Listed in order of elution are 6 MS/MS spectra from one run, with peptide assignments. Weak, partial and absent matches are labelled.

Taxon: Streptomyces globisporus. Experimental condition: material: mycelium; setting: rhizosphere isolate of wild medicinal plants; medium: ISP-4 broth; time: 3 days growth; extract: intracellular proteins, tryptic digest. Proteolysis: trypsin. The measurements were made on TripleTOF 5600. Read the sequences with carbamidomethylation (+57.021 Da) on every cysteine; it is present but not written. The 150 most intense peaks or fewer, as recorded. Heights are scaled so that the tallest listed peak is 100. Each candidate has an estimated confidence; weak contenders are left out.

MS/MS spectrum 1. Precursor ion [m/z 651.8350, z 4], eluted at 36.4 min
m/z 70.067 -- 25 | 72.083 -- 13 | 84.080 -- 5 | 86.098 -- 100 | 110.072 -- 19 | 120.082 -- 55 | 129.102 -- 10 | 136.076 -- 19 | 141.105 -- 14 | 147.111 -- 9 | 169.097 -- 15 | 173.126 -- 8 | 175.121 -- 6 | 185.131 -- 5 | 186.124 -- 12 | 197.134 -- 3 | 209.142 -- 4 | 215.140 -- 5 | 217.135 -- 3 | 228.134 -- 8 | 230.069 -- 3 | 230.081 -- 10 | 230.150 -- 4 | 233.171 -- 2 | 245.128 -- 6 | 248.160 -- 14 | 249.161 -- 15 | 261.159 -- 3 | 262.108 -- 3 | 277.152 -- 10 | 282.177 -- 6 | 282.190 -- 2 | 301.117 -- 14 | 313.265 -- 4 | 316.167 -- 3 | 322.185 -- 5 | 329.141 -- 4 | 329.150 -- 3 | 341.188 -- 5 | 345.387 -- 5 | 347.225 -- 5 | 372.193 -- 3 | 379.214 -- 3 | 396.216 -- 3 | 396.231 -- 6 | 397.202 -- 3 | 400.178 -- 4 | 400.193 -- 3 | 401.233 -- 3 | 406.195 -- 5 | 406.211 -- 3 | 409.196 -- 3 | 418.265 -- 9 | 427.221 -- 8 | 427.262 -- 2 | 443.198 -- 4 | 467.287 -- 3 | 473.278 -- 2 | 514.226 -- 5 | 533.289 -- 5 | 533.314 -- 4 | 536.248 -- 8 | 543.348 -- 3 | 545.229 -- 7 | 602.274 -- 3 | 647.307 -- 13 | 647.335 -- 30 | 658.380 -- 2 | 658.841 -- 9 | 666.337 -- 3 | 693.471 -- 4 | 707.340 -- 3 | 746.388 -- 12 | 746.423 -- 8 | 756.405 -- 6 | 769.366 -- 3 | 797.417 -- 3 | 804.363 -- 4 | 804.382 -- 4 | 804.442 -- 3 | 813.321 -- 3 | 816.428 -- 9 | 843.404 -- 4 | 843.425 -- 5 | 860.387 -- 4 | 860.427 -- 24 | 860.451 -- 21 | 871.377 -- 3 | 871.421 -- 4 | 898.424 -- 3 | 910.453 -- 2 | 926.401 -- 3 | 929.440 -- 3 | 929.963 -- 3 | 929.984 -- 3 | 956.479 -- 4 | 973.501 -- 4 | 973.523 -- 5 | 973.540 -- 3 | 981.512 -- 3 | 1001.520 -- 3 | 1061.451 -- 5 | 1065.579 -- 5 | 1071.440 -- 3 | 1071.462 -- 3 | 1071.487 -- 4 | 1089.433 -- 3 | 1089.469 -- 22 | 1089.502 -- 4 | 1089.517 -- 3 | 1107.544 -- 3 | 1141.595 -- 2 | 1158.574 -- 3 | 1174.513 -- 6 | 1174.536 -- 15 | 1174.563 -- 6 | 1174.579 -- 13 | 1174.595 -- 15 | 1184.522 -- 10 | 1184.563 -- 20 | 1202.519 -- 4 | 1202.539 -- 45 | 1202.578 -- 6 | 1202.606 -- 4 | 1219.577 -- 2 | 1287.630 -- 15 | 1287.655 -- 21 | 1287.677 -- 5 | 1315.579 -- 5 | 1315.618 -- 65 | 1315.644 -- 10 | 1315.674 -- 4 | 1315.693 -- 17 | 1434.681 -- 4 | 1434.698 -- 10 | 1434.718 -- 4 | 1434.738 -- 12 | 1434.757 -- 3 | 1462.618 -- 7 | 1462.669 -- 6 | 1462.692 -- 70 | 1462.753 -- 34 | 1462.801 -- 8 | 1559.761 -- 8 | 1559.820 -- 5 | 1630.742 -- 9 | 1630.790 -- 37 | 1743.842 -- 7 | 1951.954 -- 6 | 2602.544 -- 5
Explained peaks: y_1 at 147.111, y_2 at 248.160, y_3 at 347.225, y_4 at 418.265, y_5 at 533.289, y_6 at 647.335, y_7 at 746.388, y_8 at 860.451, y_9 at 973.523, y_11 at 1141.595, b_2 at 277.152, b_3 at 406.195, b_9 at 1089.469, b_9++ at 545.229, b_10 at 1202.578, b_11 at 1315.644, b_12 at 1462.692, b_13 at 1559.761, b_14 at 1630.790, y_1-H2O at 129.102, y_2-H2O at 230.150, y_4-NH3 at 401.233, y_8-NH3 at 843.425, b_9-H2O at 1071.487, b_9-H2O++ at 536.248, b_10-H2O at 1184.563, a_2 at 249.161, a_10 at 1174.563, a_12 at 1434.718, internal PA at 169.097, internal IN at 228.134, internal FP at 245.128, internal LF at 261.159, internal PAI at 282.177, internal VND at 329.141, internal VNDA at 400.178, immonium P at 70.067, immonium V at 72.083, immonium K-NH3 at 84.080, immonium L/I at 86.098, immonium H at 110.072, immonium F at 120.082, immonium Y at 136.076
Candidate sequences:
  LYEMHRDGSLLFPAINVNDAVTK as its M+1 isotope - confident, 99%

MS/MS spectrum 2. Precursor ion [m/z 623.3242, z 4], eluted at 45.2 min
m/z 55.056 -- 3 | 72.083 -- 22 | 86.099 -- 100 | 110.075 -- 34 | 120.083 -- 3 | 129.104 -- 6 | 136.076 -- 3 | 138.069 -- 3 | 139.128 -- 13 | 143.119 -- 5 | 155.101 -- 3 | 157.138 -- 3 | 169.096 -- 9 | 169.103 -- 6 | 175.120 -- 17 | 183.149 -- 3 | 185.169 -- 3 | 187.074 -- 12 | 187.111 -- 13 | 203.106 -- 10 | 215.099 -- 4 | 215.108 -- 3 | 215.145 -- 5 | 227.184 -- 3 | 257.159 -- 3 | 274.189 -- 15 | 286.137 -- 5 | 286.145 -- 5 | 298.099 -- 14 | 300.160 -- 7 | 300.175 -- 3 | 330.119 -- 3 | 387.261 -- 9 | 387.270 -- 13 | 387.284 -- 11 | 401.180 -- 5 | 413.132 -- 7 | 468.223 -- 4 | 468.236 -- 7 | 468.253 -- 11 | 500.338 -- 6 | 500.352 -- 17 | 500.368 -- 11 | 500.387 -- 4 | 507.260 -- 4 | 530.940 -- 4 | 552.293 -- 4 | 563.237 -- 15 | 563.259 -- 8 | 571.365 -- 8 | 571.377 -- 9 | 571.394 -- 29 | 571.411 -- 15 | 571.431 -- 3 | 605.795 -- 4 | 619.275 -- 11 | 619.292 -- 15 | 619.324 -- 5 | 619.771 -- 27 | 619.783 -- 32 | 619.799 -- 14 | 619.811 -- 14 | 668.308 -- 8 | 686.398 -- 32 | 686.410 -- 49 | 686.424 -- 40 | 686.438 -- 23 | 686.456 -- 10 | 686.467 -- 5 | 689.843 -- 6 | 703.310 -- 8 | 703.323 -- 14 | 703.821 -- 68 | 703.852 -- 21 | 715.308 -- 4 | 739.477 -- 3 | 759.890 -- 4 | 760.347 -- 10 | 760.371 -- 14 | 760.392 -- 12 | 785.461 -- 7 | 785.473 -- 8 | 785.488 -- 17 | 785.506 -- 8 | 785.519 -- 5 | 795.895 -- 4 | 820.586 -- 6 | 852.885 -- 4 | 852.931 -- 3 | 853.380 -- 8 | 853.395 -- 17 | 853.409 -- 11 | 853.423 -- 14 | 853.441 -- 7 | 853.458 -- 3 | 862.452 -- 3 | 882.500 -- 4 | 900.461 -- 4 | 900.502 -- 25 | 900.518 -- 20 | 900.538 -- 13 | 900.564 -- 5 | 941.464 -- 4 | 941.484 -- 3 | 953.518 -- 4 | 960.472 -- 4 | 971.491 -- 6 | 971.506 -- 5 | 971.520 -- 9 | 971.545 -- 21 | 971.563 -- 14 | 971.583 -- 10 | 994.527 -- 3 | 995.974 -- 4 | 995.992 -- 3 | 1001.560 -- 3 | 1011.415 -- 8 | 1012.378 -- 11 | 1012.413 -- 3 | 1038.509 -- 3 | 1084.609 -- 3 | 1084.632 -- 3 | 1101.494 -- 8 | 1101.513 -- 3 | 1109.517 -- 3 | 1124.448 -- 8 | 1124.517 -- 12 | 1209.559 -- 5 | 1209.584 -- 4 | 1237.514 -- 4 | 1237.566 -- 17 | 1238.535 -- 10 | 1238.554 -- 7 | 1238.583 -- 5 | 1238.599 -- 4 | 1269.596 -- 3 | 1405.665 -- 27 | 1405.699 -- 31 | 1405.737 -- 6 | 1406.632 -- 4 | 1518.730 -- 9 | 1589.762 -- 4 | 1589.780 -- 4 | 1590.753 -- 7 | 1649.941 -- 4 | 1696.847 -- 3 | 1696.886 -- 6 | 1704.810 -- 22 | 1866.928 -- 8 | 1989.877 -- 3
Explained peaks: y_1 at 175.120, y_2 at 274.189, y_3 at 387.270, y_4 at 500.352, y_5 at 571.394, y_6 at 686.424, y_7 at 785.488, y_8 at 900.518, y_9 at 971.545, y_10 at 1084.632, b_2 at 298.099, b_3 at 413.132, b_9 at 1012.378, b_10++ at 563.237, b_11 at 1238.554, b_11++ at 619.783, b_12++ at 668.308, b_13 at 1406.632, b_13++ at 703.821, b_14++ at 760.371, b_15 at 1590.753, b_15++ at 795.895, b_16++ at 853.395, b_19++ at 995.974, y_2-NH3 at 257.159, y_8-H2O at 882.500, internal ADV at 286.137, immonium V at 72.083, immonium L/I at 86.099
Candidate sequences:
  HCN[Deamidated]GADRAELLPAIADVDAILVR - probable, 90%

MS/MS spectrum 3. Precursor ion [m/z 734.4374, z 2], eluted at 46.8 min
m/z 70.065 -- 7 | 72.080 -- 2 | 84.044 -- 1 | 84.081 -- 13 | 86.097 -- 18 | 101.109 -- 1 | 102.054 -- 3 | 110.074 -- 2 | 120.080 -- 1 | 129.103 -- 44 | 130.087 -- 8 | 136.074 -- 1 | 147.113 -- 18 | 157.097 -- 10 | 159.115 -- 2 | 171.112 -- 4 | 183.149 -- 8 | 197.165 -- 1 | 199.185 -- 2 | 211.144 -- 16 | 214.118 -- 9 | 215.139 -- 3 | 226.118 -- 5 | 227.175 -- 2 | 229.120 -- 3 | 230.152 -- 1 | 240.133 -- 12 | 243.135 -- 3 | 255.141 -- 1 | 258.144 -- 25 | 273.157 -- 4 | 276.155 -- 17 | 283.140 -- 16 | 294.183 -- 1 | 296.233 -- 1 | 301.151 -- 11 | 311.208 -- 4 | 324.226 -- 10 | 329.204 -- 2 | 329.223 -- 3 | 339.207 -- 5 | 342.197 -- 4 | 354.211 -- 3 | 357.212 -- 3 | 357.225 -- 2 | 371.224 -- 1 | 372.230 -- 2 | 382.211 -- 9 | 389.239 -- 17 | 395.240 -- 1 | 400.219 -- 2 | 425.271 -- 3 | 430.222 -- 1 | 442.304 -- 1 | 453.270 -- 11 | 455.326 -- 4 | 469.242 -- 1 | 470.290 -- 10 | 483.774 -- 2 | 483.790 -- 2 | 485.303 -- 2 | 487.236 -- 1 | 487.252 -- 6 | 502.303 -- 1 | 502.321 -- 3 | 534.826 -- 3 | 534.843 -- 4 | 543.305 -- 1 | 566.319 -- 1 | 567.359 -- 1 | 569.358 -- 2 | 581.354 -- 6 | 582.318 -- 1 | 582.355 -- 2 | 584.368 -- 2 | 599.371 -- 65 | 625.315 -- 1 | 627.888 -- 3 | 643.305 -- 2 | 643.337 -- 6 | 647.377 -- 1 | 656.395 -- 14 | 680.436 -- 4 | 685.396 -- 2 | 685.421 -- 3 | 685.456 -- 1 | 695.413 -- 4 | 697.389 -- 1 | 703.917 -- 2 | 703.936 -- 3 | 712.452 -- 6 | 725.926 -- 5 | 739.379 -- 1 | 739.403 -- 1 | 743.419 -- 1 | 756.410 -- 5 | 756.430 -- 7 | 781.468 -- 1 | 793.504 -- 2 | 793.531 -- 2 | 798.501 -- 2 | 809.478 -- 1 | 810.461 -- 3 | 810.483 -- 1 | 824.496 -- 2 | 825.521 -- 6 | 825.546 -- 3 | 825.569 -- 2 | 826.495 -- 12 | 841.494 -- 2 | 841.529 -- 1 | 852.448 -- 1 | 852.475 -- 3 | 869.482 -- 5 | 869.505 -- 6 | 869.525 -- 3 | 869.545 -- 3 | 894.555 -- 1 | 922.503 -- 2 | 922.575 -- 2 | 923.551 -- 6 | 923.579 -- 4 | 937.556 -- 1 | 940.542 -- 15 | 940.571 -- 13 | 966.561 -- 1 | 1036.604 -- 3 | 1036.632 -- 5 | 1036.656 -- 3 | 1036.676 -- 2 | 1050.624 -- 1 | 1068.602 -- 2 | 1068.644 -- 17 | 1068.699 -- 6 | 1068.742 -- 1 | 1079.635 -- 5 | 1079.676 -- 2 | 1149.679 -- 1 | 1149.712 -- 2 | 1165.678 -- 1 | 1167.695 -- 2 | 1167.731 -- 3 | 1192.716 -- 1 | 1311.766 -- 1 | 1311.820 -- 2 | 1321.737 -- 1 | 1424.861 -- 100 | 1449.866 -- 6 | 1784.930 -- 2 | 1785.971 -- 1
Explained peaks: y_1 at 147.113, y_2 at 276.155, y_3 at 389.239, y_4 at 502.321, y_5 at 599.371, y_6 at 712.452, y_7 at 825.546, y_8 at 940.571, y_9 at 1068.644, y_9++ at 534.843, y_10 at 1167.731, y_10++ at 584.368, y_11++ at 627.888, y_12 at 1311.766, y_12++ at 656.395, b_1 at 157.097, b_2 at 214.118, b_3 at 301.151, b_4 at 400.219, b_6 at 643.337, b_7 at 756.430, b_8 at 869.505, b_9 at 966.561, b_9++ at 483.790, b_10 at 1079.635, b_11 at 1192.716, y_1-NH3 at 130.087, y_2-H2O at 258.144, y_3-H2O at 371.224, y_4-NH3 at 485.303, y_5-H2O at 581.354, y_8-H2O at 922.575, y_8-NH3 at 923.551, y_10-H2O at 1149.712, b_3-H2O at 283.140, b_4-H2O at 382.211, b_7-NH3 at 739.403, b_8-NH3 at 852.475, a_1 at 129.103, a_3 at 273.157, prec-NH3++ at 725.926, internal IP-CO at 183.149, internal IP at 211.144, internal LE-CO at 215.139, internal LI at 227.175, internal DL at 229.120, internal LE at 243.135, internal LIP at 324.226, internal KDL at 357.212, internal PLLE at 453.270, immonium P at 70.065, immonium V at 72.080, immonium E-H2O at 84.044, immonium K-NH3 at 84.081, immonium L/I at 86.097, immonium E at 102.054, y_5-H2O 13C at 582.355
Candidate sequences:
  [Carbamyl]-IGSVKDLIPLLEK - probable, 90%

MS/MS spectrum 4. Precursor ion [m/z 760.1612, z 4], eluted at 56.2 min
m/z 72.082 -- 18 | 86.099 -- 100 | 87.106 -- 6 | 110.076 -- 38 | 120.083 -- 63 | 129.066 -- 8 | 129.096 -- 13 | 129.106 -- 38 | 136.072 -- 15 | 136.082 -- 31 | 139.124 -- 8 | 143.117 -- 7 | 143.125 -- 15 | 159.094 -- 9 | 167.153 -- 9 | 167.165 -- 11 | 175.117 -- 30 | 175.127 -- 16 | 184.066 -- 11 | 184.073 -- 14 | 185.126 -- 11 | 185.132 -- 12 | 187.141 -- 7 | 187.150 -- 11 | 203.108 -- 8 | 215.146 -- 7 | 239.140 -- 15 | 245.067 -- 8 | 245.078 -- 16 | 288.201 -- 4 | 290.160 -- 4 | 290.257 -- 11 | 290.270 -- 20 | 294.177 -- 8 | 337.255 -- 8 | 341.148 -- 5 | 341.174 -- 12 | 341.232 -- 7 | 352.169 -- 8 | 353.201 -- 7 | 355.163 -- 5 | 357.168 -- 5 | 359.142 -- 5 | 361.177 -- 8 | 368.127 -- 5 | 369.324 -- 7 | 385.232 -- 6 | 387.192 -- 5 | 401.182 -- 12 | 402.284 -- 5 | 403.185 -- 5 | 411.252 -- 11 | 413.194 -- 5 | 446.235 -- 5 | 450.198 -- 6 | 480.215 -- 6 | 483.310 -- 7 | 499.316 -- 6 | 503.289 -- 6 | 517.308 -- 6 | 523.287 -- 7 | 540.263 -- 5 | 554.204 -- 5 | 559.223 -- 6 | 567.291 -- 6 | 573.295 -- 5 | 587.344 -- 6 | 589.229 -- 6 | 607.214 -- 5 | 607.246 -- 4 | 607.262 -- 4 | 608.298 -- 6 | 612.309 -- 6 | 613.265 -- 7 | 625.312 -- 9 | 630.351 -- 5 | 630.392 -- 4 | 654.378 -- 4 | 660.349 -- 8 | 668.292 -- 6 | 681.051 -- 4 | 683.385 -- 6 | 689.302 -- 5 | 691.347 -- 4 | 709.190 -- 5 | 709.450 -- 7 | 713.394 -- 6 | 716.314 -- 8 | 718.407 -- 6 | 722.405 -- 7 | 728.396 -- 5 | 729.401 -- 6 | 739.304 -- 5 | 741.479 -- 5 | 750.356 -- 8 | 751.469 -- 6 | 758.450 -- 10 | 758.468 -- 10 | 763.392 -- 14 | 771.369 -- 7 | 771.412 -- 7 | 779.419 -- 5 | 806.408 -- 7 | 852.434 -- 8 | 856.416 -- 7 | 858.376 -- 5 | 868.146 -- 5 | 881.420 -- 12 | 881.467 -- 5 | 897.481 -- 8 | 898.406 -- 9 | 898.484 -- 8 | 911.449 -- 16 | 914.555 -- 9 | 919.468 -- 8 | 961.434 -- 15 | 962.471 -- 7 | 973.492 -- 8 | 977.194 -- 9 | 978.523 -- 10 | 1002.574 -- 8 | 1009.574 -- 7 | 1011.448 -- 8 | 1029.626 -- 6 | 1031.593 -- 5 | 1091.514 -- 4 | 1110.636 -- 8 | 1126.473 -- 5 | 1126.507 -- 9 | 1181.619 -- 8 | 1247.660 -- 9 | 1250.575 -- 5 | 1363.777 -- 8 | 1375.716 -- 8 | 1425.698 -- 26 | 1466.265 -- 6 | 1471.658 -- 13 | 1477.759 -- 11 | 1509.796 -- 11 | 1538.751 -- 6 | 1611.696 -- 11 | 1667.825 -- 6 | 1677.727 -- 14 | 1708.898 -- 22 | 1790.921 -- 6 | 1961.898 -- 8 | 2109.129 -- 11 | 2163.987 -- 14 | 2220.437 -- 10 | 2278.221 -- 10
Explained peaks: no assignments
Candidate sequences: unidentified

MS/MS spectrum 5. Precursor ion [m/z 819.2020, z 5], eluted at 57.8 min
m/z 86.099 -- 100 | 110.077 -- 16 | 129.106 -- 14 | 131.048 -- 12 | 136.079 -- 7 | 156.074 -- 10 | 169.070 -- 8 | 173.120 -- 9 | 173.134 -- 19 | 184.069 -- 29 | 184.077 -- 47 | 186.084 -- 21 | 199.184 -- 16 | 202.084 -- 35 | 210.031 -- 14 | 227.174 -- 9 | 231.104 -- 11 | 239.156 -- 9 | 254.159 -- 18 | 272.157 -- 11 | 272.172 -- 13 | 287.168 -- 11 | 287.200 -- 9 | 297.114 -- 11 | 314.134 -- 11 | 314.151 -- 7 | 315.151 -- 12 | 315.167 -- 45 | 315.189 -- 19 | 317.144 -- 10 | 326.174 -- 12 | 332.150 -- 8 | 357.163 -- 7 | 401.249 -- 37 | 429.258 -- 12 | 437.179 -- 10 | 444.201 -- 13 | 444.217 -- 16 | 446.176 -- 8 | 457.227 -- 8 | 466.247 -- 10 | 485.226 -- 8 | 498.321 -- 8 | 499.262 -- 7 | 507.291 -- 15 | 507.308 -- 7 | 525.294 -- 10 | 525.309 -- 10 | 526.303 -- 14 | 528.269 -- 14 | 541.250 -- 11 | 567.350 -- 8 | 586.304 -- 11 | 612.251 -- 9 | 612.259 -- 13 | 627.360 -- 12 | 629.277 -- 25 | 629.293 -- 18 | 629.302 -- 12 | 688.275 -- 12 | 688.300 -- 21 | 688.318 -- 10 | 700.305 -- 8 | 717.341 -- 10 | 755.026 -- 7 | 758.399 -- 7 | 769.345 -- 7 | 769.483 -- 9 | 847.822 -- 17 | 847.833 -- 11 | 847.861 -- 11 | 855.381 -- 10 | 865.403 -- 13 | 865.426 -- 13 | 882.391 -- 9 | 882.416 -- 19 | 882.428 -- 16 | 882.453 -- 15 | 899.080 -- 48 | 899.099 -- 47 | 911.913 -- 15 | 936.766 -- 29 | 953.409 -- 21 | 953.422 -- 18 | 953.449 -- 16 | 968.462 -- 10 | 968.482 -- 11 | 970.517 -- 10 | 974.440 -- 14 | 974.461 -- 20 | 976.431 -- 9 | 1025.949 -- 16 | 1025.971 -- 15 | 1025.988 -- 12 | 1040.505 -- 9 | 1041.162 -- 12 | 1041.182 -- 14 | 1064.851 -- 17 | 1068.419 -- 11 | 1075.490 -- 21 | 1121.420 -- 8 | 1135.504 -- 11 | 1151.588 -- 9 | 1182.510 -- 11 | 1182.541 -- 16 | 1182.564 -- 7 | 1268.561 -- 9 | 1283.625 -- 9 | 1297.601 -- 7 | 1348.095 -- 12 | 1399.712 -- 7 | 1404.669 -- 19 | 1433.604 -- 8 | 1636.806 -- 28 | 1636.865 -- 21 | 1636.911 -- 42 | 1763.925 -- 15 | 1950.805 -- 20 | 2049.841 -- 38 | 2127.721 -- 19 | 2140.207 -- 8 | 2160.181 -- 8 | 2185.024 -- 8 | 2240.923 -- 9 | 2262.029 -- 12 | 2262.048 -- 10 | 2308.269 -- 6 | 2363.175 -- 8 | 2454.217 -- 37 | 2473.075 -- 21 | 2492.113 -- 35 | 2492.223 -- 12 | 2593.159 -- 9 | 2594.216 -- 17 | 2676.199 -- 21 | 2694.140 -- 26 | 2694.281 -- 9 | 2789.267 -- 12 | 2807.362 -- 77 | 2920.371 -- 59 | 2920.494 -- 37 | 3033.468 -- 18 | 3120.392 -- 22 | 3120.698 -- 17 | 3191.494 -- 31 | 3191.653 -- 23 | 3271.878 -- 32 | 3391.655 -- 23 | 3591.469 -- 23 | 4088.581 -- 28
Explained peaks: y_1 at 156.074, y_7 at 688.300, y_10 at 953.409, y_11 at 1068.419, y_17++ at 847.861, y_18++ at 911.913, y_19++ at 976.431, y_20++ at 1025.949, y_21++ at 1075.490, y_21+++ at 717.341, y_22+++ at 755.026, y_23++ at 1182.541, y_25 at 2594.216, y_25++ at 1297.601, y_25+++ at 865.403, y_26++ at 1348.095, y_26+++ at 899.080, y_27++ at 1404.669, y_27+++ at 936.766, y_28+++ at 974.461, y_30+++ at 1041.182, y_31+++ at 1064.851, b_1 at 131.048, b_2 at 202.084, b_3 at 315.167, b_4 at 444.201, b_6 at 629.293, b_2-H2O at 184.069, b_6-NH3 at 612.259, b_8-H2O at 769.345, b_9-H2O at 882.428, b_11-H2O at 1040.505, a_3 at 287.168, internal HGH at 332.150, immonium L/I at 86.099
Candidate sequences:
  [Carbamyl]-SALENAASIASLLLTTETLVVEKPAEEEADAGHGGHGHSH - unlikely, 35%

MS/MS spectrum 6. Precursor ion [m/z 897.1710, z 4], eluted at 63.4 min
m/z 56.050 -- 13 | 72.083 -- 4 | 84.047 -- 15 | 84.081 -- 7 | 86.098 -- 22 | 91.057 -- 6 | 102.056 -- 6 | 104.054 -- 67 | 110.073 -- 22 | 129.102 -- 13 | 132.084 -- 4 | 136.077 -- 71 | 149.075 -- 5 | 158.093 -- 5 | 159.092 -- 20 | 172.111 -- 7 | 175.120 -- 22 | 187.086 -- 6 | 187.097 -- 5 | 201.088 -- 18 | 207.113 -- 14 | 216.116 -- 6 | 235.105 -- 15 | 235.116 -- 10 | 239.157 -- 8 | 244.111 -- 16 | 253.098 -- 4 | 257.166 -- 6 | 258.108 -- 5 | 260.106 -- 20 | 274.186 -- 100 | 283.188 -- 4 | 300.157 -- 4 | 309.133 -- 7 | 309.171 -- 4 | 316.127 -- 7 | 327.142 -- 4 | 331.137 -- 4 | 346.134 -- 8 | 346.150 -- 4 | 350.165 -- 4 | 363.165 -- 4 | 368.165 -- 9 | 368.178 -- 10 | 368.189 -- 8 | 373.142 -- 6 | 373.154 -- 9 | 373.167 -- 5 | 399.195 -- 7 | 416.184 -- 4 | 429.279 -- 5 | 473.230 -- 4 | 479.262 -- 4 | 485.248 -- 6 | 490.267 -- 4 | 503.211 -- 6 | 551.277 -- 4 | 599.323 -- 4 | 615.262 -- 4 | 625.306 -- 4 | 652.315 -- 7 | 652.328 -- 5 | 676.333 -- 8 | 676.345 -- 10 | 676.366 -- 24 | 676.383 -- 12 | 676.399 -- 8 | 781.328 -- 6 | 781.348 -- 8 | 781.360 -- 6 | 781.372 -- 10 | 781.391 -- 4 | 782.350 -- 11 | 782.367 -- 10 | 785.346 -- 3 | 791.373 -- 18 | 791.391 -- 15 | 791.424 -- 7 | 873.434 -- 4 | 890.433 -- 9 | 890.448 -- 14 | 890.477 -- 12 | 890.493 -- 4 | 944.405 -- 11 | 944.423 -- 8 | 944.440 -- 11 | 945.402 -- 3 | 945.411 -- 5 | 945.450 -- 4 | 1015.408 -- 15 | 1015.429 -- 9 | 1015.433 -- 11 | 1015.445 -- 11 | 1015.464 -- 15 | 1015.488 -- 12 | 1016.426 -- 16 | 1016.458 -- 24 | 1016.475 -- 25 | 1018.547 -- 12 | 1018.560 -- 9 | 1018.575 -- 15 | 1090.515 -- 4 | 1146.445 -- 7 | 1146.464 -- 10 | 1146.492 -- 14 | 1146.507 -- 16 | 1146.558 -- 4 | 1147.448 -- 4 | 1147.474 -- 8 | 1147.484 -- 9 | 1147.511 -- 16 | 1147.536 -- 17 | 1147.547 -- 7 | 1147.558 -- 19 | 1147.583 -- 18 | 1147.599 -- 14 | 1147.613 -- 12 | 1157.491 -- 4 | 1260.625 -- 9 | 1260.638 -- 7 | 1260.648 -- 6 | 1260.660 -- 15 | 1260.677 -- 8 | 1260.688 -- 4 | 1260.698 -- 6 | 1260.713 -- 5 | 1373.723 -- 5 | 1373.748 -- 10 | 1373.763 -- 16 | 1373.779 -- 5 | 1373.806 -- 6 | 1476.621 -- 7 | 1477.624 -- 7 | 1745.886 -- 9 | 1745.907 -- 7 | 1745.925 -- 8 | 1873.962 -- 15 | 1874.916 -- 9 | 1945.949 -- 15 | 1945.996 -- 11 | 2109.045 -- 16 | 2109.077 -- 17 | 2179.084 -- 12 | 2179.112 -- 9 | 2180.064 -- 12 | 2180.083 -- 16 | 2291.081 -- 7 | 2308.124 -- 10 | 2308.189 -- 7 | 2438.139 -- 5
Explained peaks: y_1 at 175.120, y_2 at 274.186, y_4 at 490.267, y_6 at 676.366, y_7 at 791.391, y_8 at 890.448, y_9 at 1018.547, y_10 at 1147.599, y_11 at 1260.677, y_12 at 1373.763, y_15 at 1745.907, y_16 at 1874.916, y_17 at 1945.996, y_18 at 2109.045, y_20 at 2308.124, b_3 at 368.178, b_6 at 652.315, b_7 at 781.372, b_8 at 944.423, b_9 at 1015.464, b_10 at 1146.507, b_13 at 1476.621, b_21 at 2438.139, y_1-NH3 at 158.093, y_4-NH3 at 473.230, y_8-NH3 at 873.434, y_20-NH3 at 2291.081, b_3-H2O at 350.165, internal AE at 201.088, internal YA-CO at 207.113, internal YA at 235.105, internal AEG at 258.108, internal MQ at 260.106, internal GIE at 300.157, internal WE at 316.127, internal QAY at 363.165, immonium V at 72.083, immonium K-NH3 at 84.081, immonium L/I at 86.098, immonium E at 102.056, immonium M at 104.054, immonium H at 110.073, immonium Y at 136.077, immonium W at 159.092, b_13 13C at 1477.624
Candidate sequences:
  MVHNGIEYAMMQAYAEGWELLEKVDSVTDVR as its M+1 isotope - probable, 95%
  MVHNGIEYAMMQ[Deamidated]AYAEGWELLEKVDSVTDVR - unlikely, 5%
Either deamidation, or the instrument picked a heavier isotope.